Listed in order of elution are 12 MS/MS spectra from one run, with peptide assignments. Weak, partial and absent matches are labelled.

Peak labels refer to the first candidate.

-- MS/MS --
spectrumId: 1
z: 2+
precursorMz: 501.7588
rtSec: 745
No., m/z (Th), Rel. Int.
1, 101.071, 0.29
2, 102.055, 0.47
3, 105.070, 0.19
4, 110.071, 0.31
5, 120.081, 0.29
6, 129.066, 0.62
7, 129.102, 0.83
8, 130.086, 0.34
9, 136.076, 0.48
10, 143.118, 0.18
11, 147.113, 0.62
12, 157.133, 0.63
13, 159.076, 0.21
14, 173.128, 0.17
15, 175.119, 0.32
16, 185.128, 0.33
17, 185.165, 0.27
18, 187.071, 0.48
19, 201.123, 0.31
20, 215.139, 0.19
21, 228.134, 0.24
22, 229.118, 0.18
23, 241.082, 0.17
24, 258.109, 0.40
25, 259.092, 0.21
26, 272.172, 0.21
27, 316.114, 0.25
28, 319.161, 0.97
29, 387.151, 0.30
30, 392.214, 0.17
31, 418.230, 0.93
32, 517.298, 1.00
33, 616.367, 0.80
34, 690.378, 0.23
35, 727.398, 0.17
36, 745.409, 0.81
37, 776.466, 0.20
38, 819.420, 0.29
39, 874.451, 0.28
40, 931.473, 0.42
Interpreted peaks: 147.113 is y1 +K; 319.161 is y3 +GD; 418.230 is y4 +V; 517.298 is y5 +V; 616.367 is y6 +V; 745.409 is y7 +E; 874.451 is y8 +E; 931.473 is y9 +G; 129.066 is b2 +AG; 258.109 is b3 +E; 387.151 is b4 +E; 129.102 is y1-H2O; 130.086 is y1-NH3; 727.398 is y7-H2O; 101.071 is a2; 159.076 is GE-CO internal; 187.071 is GE internal; 201.123 is EV-CO internal; 229.118 is EV internal; 241.082 is EE-H2O internal; 259.092 is EE internal; 316.114 is GEE internal; 102.055 is Imm-E
Proposed peptide: AGEEVVVGDK
Chance of being right: 0.99
Bond coverage: 8 of 9
Neutral mass: 1001.503 Da

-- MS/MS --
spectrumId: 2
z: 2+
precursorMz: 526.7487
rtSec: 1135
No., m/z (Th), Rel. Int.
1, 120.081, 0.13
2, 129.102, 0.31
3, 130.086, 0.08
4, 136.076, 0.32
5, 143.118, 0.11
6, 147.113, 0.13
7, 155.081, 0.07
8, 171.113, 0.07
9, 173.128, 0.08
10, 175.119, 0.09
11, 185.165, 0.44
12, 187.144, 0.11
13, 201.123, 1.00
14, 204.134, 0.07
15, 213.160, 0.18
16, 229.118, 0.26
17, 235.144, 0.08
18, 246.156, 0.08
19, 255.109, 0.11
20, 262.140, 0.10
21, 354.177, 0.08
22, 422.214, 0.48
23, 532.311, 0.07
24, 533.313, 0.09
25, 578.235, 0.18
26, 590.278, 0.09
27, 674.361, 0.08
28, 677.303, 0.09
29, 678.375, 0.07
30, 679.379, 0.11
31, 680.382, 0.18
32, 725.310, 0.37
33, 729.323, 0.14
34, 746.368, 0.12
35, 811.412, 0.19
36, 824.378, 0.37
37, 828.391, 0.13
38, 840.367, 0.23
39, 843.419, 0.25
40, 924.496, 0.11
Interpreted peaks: 147.113 is y1 +K; 725.310 is y6; 824.378 is y7 +V; 229.118 is b2 +DI; 129.102 is y1-H2O; 130.086 is y1-NH3; 201.123 is a2; 136.076 is Imm-Y
Proposed peptide: DIVGEDNYK
Chance of being right: 0.90
Bond coverage: 3 of 8
Neutral mass: 1051.483 Da

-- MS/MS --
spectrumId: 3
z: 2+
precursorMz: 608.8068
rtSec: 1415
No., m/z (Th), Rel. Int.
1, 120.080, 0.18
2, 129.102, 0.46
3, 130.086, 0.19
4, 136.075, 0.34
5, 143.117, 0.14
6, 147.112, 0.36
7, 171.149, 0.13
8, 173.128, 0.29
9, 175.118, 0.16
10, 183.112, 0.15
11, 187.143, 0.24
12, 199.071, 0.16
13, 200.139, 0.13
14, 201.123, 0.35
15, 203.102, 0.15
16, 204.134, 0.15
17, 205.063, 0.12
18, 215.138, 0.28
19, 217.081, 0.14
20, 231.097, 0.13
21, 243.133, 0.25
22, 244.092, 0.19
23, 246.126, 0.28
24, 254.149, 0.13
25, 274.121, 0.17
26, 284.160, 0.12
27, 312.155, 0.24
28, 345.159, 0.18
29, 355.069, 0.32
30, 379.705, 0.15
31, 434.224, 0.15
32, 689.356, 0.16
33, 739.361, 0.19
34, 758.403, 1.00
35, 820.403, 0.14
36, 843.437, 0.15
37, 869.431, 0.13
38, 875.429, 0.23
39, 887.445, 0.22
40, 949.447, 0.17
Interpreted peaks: 147.112 is y1 +K; 204.134 is y2 +G; 434.224 is y4 +TE; 758.403 is y7 +PNL; 379.705 is y7++; 887.445 is y8 +E; 217.081 is b2 +ES; 129.102 is y1-H2O; 130.086 is y1-NH3; 869.431 is y8-H2O; 199.071 is b2-H2O; 312.155 is b3-H2O
Proposed peptide: ESIEPNLTEGK
Chance of being right: 0.99
Bond coverage: 6 of 10
Neutral mass: 1215.599 Da

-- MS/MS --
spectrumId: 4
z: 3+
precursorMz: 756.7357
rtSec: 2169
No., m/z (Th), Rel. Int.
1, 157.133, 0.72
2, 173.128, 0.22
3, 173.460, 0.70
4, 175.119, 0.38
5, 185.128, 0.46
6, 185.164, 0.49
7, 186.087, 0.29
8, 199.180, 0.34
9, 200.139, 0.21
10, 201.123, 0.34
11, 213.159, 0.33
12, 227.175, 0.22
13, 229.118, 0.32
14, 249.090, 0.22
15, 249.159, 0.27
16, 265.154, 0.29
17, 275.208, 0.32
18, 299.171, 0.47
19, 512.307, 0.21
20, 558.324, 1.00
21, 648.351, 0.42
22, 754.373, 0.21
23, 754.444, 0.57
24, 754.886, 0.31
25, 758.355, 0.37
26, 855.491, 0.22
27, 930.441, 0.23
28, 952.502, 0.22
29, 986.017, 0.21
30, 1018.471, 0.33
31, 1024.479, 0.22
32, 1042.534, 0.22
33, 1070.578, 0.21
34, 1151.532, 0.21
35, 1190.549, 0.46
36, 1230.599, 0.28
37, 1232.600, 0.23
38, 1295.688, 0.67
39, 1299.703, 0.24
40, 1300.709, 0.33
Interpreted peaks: 275.208 is y2 +KK; 558.324 is y5 +PAD; 754.444 is y7 +PV; 855.491 is y8 +T; 1070.578 is y10 +NT; 1295.688 is y12 +PQ; 648.351 is y12++; 1042.534 is y19++; 185.128 is b2 +LA; 299.171 is b3 +N; 157.133 is a2
Proposed peptide: LANAELTM(+15.99)IPQNTTPVPADKK
Chance of being right: 0.90
Bond coverage: 8 of 20
Neutral mass: 2267.185 Da

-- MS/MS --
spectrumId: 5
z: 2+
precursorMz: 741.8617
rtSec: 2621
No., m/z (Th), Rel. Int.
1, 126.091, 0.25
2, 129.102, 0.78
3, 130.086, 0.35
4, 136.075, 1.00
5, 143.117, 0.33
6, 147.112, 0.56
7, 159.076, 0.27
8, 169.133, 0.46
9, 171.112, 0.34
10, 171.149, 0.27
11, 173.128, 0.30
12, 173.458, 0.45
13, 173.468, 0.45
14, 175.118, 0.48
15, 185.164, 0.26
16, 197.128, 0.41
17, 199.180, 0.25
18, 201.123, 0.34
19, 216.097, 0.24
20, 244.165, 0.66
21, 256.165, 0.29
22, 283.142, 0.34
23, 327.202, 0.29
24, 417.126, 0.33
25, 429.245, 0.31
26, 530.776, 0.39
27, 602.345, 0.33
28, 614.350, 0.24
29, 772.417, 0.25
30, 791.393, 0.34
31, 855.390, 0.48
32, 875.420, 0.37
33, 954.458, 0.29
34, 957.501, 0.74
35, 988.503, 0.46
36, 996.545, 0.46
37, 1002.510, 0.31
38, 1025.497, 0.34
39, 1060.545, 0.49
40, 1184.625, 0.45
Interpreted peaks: 147.112 is y1 +K; 855.390 is y7; 954.458 is y8 +V; 1025.497 is y9 +A; 171.112 is b2 +LG; 129.102 is y1-H2O; 130.086 is y1-NH3; 791.393 is y7-CH4SO; 143.117 is a2; 244.165 is a3; 216.097 is GTG internal
Proposed peptide: LGTGEAVAFDM(+15.99)IDK
Chance of being right: 0.90
Bond coverage: 5 of 13
Neutral mass: 1481.709 Da

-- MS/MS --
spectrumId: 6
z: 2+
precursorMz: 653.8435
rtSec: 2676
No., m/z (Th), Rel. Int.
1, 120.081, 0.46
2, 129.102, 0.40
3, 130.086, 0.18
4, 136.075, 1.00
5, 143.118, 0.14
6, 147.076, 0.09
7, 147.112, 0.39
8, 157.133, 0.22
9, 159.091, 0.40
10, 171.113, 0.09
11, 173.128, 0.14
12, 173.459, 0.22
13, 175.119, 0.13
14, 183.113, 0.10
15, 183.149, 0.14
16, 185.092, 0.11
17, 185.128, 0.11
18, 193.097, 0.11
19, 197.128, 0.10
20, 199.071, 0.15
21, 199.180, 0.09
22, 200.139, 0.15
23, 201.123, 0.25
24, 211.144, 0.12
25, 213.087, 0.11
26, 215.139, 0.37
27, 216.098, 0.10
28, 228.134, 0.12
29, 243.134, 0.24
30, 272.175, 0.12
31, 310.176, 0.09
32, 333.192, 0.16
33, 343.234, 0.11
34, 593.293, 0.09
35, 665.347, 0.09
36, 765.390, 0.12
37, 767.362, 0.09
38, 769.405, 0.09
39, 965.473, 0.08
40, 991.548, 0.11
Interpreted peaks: 147.112 is y1 +K; 765.390 is y6; 243.134 is b2 +LE; 129.102 is y1-H2O; 130.086 is y1-NH3; 215.139 is a2; 136.075 is Imm-Y; 159.091 is Imm-W
Proposed peptide: LEWINNQYVK
Chance of being right: 0.90
Bond coverage: 3 of 9
Neutral mass: 1305.672 Da

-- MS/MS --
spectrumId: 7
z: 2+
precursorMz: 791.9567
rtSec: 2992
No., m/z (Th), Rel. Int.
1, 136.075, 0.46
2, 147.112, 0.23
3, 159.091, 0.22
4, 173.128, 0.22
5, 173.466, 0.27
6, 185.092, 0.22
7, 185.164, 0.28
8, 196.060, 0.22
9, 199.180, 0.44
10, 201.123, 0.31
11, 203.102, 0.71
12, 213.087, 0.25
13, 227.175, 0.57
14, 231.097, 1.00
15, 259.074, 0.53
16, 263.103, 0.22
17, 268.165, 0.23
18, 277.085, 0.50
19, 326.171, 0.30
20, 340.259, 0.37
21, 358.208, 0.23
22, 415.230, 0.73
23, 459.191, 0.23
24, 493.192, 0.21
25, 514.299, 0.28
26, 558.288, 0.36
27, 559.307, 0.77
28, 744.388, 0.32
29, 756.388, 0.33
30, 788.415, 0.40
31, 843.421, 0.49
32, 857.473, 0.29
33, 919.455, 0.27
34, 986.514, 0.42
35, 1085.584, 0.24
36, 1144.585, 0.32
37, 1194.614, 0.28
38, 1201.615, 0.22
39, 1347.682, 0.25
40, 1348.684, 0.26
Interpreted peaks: 147.112 is y1 +K; 558.288 is y6; 756.388 is y8 +PT; 843.421 is y9 +S; 1144.585 is y12 +TSI; 227.175 is b2 +LI; 340.259 is b3 +L; 199.180 is a2
Proposed peptide: LILVTSISPTPAGEGK
Chance of being right: 0.90
Bond coverage: 7 of 15
Neutral mass: 1581.899 Da

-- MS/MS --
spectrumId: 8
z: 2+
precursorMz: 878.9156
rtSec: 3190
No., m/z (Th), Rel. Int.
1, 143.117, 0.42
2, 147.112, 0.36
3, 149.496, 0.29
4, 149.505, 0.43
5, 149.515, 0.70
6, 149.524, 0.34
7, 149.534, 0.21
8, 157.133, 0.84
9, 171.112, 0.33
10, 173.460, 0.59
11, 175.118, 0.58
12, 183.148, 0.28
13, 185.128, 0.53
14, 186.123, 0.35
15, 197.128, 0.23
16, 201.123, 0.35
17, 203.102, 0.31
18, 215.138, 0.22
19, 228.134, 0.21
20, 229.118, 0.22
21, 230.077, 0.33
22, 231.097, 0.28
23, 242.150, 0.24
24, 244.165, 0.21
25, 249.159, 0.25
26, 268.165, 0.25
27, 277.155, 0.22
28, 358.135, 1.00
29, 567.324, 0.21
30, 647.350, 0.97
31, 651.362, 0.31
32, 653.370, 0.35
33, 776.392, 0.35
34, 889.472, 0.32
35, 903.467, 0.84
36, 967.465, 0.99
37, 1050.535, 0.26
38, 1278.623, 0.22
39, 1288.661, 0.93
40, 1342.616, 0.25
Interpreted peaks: 175.118 is y1 +R; 967.465 is y9; 171.112 is b2 +GI; 903.467 is y9-CH4SO; 1050.535 is y10-CH4SO; 143.117 is a2
Proposed peptide: GIVEDEFPAYM(+15.99)GSIGR
Chance of being right: 0.60
Close rivals: none of these (0.40)
Neutral mass: 1755.817 Da

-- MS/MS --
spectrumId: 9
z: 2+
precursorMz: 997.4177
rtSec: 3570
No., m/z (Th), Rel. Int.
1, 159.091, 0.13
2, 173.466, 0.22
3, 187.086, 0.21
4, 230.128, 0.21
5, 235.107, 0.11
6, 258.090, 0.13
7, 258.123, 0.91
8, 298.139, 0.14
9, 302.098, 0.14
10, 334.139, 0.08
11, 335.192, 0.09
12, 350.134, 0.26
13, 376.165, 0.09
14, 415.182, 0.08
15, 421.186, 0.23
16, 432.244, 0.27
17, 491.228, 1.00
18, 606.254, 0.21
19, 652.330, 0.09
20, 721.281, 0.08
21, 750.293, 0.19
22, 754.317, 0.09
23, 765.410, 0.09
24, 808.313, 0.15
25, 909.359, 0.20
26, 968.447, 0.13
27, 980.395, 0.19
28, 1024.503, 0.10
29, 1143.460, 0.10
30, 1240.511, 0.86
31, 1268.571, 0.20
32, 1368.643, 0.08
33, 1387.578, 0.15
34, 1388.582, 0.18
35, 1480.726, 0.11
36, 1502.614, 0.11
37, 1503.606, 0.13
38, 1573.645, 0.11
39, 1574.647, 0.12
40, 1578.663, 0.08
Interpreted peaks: 491.228 is y4; 606.254 is y5 +D; 721.281 is y6 +D; 808.313 is y7 +S; 909.359 is y8 +T; 980.395 is y9 +A; 1143.460 is y10 +Y; 1240.511 is y11 +P; 1387.578 is y12 +F; 1502.614 is y13 +D; 1573.645 is y14 +A; 258.123 is b2 +AW; 421.186 is b3 +Y; 754.317 is b6 +ADF; 1388.582 is b12; 1503.606 is b13 +D; 376.165 is y3-H2O; 230.128 is a2; 235.107 is YA internal; 258.090 is PC(+57.02) internal; 334.139 is ADF internal; 350.134 is YAD internal; 159.091 is Imm-W; 1574.647 is y14 13C
Proposed peptide: AWYADFPYATSDDPC(+57.02)SK
Chance of being right: 0.99
Bond coverage: 12 of 16
Neutral mass: 1992.821 Da

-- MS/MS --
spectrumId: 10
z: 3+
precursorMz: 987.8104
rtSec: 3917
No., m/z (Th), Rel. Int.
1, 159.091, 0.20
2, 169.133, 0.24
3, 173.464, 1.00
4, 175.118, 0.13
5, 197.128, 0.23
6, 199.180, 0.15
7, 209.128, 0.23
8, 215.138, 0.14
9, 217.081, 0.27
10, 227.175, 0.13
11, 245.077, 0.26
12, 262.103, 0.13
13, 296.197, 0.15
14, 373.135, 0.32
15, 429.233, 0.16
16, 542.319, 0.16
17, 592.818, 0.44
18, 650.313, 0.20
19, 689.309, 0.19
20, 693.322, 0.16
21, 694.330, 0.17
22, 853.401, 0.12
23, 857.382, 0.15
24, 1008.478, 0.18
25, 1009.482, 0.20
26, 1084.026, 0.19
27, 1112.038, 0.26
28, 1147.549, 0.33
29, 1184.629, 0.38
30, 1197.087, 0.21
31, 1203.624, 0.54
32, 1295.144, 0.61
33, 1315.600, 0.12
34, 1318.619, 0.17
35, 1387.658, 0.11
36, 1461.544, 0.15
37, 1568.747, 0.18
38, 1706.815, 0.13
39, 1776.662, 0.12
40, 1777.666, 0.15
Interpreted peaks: 175.118 is y1 +R; 1203.624 is y10; 1568.747 is y13 +SYD; 853.401 is y14++ +H; 1112.038 is y19++; 1147.549 is y20++ +A; 1197.087 is y21++ +V; 1295.144 is y23++ +PV; 245.077 is b2 +DE; 373.135 is b3 +Q; 650.313 is b6-H2O; 217.081 is a2; 296.197 is PVV internal; 159.091 is Imm-W
Proposed peptide: DEQPVVAGPYTVHSYDPNGAWVLYQR
Chance of being right: 0.90
Bond coverage: 9 of 25
Neutral mass: 2960.409 Da

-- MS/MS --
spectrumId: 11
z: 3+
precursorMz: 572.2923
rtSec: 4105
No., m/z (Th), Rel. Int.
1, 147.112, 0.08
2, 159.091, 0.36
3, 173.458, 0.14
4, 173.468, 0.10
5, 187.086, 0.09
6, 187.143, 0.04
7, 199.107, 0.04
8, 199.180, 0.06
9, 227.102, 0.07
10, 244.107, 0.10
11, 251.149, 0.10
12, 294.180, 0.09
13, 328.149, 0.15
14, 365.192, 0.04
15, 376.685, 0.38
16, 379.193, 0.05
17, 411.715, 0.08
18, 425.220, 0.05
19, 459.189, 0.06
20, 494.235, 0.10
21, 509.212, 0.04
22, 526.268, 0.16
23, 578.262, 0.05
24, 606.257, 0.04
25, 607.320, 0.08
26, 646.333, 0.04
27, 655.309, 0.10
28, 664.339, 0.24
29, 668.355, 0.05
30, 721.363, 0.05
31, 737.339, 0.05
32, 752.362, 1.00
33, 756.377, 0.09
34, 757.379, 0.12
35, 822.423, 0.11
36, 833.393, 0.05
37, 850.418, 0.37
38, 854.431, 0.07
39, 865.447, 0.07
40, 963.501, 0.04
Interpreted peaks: 147.112 is y1 +K; 294.180 is y2 +F; 425.220 is y3 +M; 526.268 is y4 +T; 655.309 is y5 +E; 752.362 is y6 +P; 376.685 is y6++; 865.447 is y7 +L; 251.149 is b2 +IH; 365.192 is b3 +N; 494.235 is b4 +E; 607.320 is b5 +L; 664.339 is b6 +G; 850.418 is b7 +W; 963.501 is b8 +L; 646.333 is b6-H2O; 833.393 is b7-NH3; 822.423 is a7; 199.107 is PE-CO internal; 227.102 is PE internal; 244.107 is GW internal; 328.149 is PET internal; 459.189 is PETM internal; 606.257 is PETMF internal; 159.091 is Imm-W
Proposed peptide: IHNELGWLPETMFK
Chance of being right: 0.99
Bond coverage: 12 of 13
Neutral mass: 1713.855 Da

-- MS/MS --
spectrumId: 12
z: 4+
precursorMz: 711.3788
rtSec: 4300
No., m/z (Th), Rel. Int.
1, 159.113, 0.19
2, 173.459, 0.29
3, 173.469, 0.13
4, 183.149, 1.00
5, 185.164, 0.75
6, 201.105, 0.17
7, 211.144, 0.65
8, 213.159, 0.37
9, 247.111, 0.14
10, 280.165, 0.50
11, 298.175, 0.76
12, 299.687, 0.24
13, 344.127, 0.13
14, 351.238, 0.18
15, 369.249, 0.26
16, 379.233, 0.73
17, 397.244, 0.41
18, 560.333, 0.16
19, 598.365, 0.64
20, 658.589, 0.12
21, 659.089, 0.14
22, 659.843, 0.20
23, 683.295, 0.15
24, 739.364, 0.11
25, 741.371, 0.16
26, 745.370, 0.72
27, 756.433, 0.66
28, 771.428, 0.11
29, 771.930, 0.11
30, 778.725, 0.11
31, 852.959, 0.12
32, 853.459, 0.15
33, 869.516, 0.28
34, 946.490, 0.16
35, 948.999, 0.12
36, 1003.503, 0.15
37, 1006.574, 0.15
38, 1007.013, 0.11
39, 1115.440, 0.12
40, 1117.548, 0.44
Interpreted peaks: 598.365 is y6; 299.687 is y6++; 756.433 is y8 +GT; 869.516 is y9 +I; 1006.574 is y10 +H; 560.333 is y11++ +I; 771.428 is y15++; 852.959 is y16++ +Y; 1003.503 is y19++ +DGE; 1117.548 is y21++ +PM; 745.370 is y21+++; 213.159 is b2 +VL; 185.164 is a2; 280.165 is PLS-H2O internal; 298.175 is PLS internal; 344.127 is PMD internal; 397.244 is PLSV internal; 771.930 is y15++ 13C; 853.459 is y16++ 13C
Proposed peptide: VLPLSVPMDGEYGLHDIHIGTPAVVGR
Chance of being right: 0.45
Close rivals: VLPLSVPMDGEYGLHDLHIGTPAVVGR (0.45)
The I/L forms fit the peaks equally well.
Neutral mass: 2841.486 Da

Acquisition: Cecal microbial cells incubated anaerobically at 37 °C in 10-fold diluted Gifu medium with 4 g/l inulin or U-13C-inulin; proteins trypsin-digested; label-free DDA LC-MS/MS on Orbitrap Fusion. Protease for the digest: trypsin. Instrument: Orbitrap Fusion (fragmentation by HCD).